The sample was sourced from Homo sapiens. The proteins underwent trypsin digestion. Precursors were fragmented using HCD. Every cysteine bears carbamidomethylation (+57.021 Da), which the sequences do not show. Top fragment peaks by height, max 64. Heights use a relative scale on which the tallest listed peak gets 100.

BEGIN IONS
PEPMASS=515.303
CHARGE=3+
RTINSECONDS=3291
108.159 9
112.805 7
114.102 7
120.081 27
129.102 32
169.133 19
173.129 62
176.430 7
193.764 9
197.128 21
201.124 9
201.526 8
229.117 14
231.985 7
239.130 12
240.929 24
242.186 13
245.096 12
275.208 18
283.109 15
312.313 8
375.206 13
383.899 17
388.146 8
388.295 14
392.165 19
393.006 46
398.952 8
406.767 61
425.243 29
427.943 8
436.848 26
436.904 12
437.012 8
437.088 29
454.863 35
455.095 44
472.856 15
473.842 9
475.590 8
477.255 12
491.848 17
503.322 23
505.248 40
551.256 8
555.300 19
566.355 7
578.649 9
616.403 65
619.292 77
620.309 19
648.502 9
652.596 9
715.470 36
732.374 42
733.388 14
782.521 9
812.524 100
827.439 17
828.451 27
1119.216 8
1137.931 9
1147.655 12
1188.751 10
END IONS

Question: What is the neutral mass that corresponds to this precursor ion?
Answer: The expression (m/z − 1.00728) × 3 evaluates to 1542.887 Da.

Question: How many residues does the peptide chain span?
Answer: Its length is 13 residues.

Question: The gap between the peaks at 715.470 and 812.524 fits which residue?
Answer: Peak-to-peak difference 97.054; matches proline (P), residue mass 97.053.

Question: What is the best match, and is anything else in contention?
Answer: M[+15.9949]PFINIPVLDIKK
Match confidence: high, 99%

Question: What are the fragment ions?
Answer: {"275.21": "y2 +KK", "388.30": "y3 +I", "503.32": "y4 +D", "616.40": "y5 +L", "715.47": "y6 +V", "812.52": "y7 +P", "406.77": "y7²⁺", "245.10": "b2 +M[+15.9949]P", "392.17": "b3 +F", "505.25": "b4 +I", "619.29": "b5 +N", "732.37": "b6 +I", "129.10": "y1-H2O", "477.26": "a4", "375.21": "int FIN", "425.24": "int PVLD", "120.08": "immonium F"}

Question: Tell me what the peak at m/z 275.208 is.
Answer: m/z 275.208 represents y2, namely the last 2 residues (KK), charge 1+.

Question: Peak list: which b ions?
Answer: b2, b3, b4, b5 and b6.

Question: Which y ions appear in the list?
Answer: y2, y3, y4, y5, y6 and y7.